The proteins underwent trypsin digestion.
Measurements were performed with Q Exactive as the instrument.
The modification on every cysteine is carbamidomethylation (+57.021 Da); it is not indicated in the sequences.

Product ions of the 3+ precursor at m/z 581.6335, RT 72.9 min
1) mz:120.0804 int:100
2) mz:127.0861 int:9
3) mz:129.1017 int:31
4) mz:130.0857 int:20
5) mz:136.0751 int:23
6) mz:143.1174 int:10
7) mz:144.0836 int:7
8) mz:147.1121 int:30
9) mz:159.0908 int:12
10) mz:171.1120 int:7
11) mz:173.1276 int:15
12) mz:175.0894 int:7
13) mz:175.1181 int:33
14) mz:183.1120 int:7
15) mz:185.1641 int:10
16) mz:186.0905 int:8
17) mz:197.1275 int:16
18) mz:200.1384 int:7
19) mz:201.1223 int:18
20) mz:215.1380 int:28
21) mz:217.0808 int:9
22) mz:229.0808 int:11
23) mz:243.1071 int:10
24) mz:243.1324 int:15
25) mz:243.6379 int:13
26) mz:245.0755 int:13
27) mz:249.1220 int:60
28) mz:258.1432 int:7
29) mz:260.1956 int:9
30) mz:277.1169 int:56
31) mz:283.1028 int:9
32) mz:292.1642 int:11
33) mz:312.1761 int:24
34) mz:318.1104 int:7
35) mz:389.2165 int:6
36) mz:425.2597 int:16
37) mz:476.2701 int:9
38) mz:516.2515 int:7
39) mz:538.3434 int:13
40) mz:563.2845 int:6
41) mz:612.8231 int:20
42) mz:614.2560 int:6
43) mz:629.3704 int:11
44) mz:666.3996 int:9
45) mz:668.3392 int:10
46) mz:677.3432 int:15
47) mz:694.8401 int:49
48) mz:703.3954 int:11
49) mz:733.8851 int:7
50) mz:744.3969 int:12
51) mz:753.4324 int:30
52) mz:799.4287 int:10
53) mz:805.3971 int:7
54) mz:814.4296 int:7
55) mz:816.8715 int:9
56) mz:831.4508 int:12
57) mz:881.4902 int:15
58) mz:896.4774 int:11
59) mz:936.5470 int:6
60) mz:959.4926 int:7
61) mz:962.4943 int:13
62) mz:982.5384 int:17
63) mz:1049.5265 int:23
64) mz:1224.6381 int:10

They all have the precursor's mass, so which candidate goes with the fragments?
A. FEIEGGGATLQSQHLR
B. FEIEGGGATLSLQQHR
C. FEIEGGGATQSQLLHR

The answer is C. Matching the b and y ions to the spectrum gives 9 for A, 9 for B and 13 for C.

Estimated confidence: 0.99
Assigned peaks: 175.12: y_1 | 312.18: y_2 | 425.26: y_3 | 538.34: y_4 | 666.40: y_5 | 753.43: y_6 | 881.49: y_7 | 982.54: y_8 | 1224.64: y_12 | 612.82: y_12^2+ | 677.34: y_13^2+ | 733.89: y_14^2+ | 277.12: b_2 | 668.34: y_13-18^2+ | 249.12: a_2 | 215.14: internal-EI-28 | 243.11: internal-GGGA | 243.13: internal-EI | 120.08: imm(F)